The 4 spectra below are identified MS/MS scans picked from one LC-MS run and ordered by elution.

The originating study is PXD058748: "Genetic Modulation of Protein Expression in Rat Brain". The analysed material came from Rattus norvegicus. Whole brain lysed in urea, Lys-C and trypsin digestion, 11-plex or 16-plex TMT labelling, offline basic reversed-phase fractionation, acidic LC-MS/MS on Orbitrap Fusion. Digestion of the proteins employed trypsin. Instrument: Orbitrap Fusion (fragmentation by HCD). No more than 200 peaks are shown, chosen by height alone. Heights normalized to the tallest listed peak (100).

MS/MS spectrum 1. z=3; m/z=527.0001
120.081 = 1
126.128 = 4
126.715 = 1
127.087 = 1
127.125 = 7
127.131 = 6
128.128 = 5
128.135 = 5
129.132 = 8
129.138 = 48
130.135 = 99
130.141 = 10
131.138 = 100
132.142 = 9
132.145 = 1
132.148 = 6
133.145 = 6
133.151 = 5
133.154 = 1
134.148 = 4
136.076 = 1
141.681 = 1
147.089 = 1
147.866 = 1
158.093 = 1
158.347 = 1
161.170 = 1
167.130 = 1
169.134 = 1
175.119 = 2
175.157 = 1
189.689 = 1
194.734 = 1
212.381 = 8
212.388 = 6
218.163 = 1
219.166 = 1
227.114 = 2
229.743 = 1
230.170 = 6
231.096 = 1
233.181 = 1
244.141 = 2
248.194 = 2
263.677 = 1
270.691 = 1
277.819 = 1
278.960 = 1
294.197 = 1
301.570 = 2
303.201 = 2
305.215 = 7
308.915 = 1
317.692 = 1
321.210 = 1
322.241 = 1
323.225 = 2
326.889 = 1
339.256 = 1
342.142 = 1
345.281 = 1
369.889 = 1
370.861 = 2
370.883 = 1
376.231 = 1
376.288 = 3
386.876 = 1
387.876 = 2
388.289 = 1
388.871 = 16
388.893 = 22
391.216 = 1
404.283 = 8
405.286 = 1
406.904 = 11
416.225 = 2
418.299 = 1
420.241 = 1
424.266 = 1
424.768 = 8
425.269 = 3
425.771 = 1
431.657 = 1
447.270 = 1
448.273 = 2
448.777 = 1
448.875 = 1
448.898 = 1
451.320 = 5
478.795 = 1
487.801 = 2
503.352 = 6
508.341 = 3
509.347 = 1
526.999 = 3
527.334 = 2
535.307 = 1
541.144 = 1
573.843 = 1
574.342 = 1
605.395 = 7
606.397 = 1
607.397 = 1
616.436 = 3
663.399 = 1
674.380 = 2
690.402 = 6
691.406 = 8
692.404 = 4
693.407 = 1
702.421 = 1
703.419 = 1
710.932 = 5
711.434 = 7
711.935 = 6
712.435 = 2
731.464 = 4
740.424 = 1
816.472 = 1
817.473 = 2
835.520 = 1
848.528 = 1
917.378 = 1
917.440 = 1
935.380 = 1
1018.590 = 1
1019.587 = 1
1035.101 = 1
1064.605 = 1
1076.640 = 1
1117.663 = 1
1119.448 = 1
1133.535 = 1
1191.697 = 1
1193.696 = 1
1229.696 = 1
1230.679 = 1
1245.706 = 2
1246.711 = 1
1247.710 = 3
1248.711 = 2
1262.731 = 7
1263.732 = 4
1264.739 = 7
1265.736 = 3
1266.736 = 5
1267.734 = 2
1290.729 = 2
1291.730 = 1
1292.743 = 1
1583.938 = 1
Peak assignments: y1 at 451.320; y2 at 508.341; y3 at 605.395; y3++ at 303.201; y5 at 848.528; y5++ at 424.768; y7 at 1076.640; b1 at 404.283; b2 at 503.352; b3 at 616.436; b4 at 731.464; b6++ at 487.801; b6-H2O++ at 478.795; a1 at 376.288; precursor+++ at 526.999; intact tag at 305.215; reporter at 126.128; reporter at 127.125; reporter at 127.131; reporter at 128.128; reporter at 128.135; reporter at 129.132; reporter at 129.138; reporter at 130.135; reporter at 130.141; reporter at 131.138; reporter at 132.142; reporter at 132.145; reporter at 132.148; reporter at 133.145; reporter at 133.151; reporter at 133.154; reporter at 134.148; b1 isotope at 405.286; y5++ isotope at 425.269; y5++ 2nd isotope at 425.771; y2 isotope at 509.347; precursor+++ isotope at 527.334; y3 isotope at 606.397
Top candidate: (+304.21)-VVLDSRPGK(+304.21)
How sure: 99%
Next best: none in contention
Bonds covered: 7 of 8 | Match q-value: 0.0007

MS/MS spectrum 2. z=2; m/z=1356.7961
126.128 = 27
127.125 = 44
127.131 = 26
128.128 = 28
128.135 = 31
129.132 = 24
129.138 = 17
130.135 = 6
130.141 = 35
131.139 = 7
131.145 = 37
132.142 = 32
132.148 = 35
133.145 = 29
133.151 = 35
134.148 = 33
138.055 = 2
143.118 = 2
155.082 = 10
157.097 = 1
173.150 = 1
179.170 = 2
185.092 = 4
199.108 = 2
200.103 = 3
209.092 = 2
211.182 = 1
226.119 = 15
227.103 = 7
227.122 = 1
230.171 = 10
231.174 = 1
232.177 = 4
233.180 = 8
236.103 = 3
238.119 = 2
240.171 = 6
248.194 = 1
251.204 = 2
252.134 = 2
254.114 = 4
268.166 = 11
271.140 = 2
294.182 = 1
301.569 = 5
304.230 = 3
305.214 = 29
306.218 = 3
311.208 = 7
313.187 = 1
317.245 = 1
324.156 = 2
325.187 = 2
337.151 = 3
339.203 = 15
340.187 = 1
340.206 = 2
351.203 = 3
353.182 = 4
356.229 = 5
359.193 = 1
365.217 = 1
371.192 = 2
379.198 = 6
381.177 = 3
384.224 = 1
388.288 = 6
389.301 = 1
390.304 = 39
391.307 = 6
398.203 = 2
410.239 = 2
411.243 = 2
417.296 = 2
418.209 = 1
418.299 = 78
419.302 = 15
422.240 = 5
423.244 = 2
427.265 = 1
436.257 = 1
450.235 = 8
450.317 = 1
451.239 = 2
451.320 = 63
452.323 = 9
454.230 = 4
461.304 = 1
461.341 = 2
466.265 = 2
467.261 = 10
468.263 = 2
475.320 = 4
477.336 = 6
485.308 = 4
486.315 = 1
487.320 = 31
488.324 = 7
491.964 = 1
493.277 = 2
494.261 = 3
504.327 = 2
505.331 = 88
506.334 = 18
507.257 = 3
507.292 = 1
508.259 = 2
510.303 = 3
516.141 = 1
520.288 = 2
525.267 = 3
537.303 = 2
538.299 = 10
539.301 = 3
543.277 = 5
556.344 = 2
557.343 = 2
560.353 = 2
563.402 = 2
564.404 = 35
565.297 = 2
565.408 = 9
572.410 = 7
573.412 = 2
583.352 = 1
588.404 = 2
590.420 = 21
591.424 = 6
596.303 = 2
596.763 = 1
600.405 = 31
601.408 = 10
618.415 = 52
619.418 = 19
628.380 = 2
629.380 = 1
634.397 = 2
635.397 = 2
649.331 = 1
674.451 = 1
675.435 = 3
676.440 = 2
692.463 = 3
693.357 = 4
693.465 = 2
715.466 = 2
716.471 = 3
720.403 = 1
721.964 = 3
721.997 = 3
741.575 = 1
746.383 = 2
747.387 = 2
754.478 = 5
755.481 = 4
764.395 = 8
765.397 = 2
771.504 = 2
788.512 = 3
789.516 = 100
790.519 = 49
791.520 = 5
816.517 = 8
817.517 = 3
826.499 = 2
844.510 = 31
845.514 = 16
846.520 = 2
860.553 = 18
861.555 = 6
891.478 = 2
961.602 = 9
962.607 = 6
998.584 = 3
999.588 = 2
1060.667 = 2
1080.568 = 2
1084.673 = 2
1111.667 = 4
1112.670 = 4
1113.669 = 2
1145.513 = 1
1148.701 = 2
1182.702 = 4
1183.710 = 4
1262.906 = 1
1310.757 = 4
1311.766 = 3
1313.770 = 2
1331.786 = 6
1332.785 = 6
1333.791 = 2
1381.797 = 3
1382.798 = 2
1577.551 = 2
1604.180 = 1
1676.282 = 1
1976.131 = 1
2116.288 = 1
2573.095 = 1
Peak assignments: y1 at 451.320; y2 at 564.404; y3 at 692.463; y4 at 789.516; y5 at 860.553; y6 at 961.602; y7 at 1060.667; y10 at 1331.786; b1 at 418.299; b2 at 505.331; b3 at 618.415; b4 at 715.466; b5 at 844.510; b7 at 998.584; b8 at 1111.667; b9 at 1182.702; b10 at 1310.757; b11 at 1381.797; y3-H2O at 674.451; y3-NH3 at 675.435; y4-H2O at 771.504; y10-H2O at 1313.770; b2-H2O at 487.320; b3-H2O at 600.405; b5-H2O at 826.499; a1 at 390.304; a2 at 477.336; a3 at 590.420; a5 at 816.517; int PG at 155.082; int PS-CO at 157.097; int PS at 185.092; int PE-CO at 199.108; int AQ at 200.103; int PE-H2O at 209.092; int PQ at 226.119; int PE at 227.103; int PGL at 268.166; int AQA at 271.140; int LAQ at 313.187; int PEP at 324.156; int PQI at 339.203; int LPE at 340.187; int SVTA at 359.193; int PSSV at 371.192; int PEPG at 381.177; int LAQA at 384.224; int TAPQ at 398.203; int APQI at 410.239; int PGLAQ at 467.261; int PEPGL at 494.261; int PGLAQA at 538.299; int PSSVTA at 543.277; int PEPGLA at 565.297; intact tag at 305.214; reporter at 126.128; reporter at 127.125; reporter at 127.131; reporter at 128.128; reporter at 128.135; reporter at 129.132; reporter at 129.138; reporter at 130.135; reporter at 130.141; reporter at 131.139; reporter at 131.145; reporter at 132.142; reporter at 132.148; reporter at 133.145; reporter at 133.151; reporter at 134.148; int PQ isotope at 227.122; intact tag isotope at 306.218; int PQI isotope at 340.206; a1 isotope at 391.307; b1 isotope at 419.302; y1 isotope at 452.323; int PGLAQ isotope at 468.263; b2-H2O isotope at 488.324; b2 isotope at 506.334; int PGLAQA isotope at 539.301; y2 isotope at 565.408; a3 isotope at 591.424; b3-H2O isotope at 601.408; b3 isotope at 619.418; y3-NH3 isotope at 676.440; y3 isotope at 693.465; y4 isotope at 790.519; y4 2nd isotope at 791.520; a5 isotope at 817.517; b5 isotope at 845.514; b5 2nd isotope at 846.520; y5 isotope at 861.555; y6 isotope at 962.607; b7 isotope at 999.588; b8 isotope at 1112.670; b8 2nd isotope at 1113.669; b9 isotope at 1183.710; b10 isotope at 1311.766; y10 isotope at 1332.785; y10 2nd isotope at 1333.791; b11 isotope at 1382.798
Top candidate: (+304.21)-ISLPEPGLAQAPSSVTAPQIK(+304.21)
How sure: 99%
Next best: none in contention
Bonds covered: 17 of 20 | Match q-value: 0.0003 | Source protein: Protein piccolo (Pclo, Q9JKS6) | Location: 2279-2299 | Organism: Rattus norvegicus

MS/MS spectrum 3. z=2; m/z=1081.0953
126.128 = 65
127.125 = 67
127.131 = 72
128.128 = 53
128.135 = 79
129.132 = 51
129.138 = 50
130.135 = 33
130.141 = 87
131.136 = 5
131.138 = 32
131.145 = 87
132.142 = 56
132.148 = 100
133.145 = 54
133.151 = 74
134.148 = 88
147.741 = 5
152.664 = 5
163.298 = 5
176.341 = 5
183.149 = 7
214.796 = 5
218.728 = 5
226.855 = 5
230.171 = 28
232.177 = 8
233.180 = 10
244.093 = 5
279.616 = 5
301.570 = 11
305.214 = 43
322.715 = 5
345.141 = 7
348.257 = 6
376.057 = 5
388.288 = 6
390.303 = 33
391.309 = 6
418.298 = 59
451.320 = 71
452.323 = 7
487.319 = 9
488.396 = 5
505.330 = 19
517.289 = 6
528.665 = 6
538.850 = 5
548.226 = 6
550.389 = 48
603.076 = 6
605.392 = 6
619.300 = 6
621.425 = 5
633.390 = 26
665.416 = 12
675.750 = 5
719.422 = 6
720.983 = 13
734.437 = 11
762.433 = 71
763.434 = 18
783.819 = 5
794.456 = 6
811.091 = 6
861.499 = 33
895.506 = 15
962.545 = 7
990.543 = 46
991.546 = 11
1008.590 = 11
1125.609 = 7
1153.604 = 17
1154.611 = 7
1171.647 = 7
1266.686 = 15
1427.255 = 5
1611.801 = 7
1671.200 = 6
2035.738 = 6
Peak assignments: y1 at 451.320; y2 at 550.389; y3 at 665.416; y4 at 794.456; y5 at 895.506; y6 at 1008.590; y7 at 1171.647; b1 at 418.298; b2 at 505.330; b3 at 633.390; b4 at 762.433; b5 at 861.499; b6 at 990.543; b7 at 1153.604; b8 at 1266.686; b11 at 1611.801; b2-H2O at 487.319; a1 at 390.303; a3 at 605.392; a4 at 734.437; a6 at 962.545; a7 at 1125.609; int SQE at 345.141; intact tag at 305.214; reporter at 126.128; reporter at 127.125; reporter at 127.131; reporter at 128.128; reporter at 128.135; reporter at 129.132; reporter at 129.138; reporter at 130.135; reporter at 130.141; reporter at 131.136; reporter at 131.138; reporter at 131.145; reporter at 132.142; reporter at 132.148; reporter at 133.145; reporter at 133.151; reporter at 134.148; a1 isotope at 391.309; y1 isotope at 452.323; b4 isotope at 763.434; b6 isotope at 991.546; b7 isotope at 1154.611
Top candidate: (+304.21)-LSQEVEYLTEDVK(+304.21)
How sure: 99%
Next best: none in contention
Bonds covered: 12 of 12 | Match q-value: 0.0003 | Source protein: Nucleoprotein TPR (Tpr, F1MA98) | Location: 134-146 | Organism: Rattus norvegicus

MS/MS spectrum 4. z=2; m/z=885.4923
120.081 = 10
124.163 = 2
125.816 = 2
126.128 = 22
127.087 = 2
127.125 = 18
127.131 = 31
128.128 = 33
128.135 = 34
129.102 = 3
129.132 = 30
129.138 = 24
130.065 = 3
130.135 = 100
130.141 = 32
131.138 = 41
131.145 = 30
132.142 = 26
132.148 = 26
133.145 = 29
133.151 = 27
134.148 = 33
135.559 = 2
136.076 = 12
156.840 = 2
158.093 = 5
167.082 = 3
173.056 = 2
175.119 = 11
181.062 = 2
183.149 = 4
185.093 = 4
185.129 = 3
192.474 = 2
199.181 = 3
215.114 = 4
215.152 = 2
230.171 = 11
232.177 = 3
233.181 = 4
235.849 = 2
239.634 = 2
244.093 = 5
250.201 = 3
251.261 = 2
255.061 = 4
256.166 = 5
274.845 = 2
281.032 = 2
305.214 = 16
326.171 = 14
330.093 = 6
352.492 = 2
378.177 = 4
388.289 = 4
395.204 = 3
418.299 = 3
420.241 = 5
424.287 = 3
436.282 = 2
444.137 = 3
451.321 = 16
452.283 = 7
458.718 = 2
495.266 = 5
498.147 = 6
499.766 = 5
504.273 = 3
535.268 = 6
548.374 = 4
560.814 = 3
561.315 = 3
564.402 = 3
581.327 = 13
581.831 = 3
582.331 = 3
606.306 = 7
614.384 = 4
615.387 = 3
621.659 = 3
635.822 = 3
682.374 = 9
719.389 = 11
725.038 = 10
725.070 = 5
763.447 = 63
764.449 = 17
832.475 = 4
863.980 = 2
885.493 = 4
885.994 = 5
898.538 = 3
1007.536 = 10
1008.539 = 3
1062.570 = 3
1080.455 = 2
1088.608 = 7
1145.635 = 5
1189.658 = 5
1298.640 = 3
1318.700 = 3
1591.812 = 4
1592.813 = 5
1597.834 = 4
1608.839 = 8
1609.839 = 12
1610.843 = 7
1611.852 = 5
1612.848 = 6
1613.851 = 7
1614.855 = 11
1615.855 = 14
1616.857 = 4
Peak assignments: y1 at 175.119; y3 at 395.204; y7 at 763.447; y10 at 1088.608; y11 at 1189.658; y12 at 1318.700; b1 at 452.283; b2 at 581.327; b3 at 682.374; b6 at 1007.536; y1-NH3 at 158.093; y2-NH3 at 215.114; y3-NH3 at 378.177; a1 at 424.287; precursor++ at 885.493; int LAA at 256.166; int PLD at 326.171; Imm-F at 120.081; Imm-Y at 136.076; intact tag at 305.214; reporter at 126.128; reporter at 127.125; reporter at 127.131; reporter at 128.128; reporter at 128.135; reporter at 129.132; reporter at 129.138; reporter at 130.135; reporter at 130.141; reporter at 131.138; reporter at 131.145; reporter at 132.142; reporter at 132.148; reporter at 133.145; reporter at 133.151; reporter at 134.148; b2 isotope at 582.331; y7 isotope at 764.449; precursor++ isotope at 885.994; b6 isotope at 1008.539
Top candidate: (+304.21)-FETPLDLAALYGR
How sure: 99%
Next best: none in contention
Bonds covered: 6 of 12 | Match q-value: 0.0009 | Source protein: Ankyrin repeat and sterile alpha motif domain containing 1A (Anks1a, A0A8I6AJG9) | Location: 179-191 | Organism: Rattus norvegicus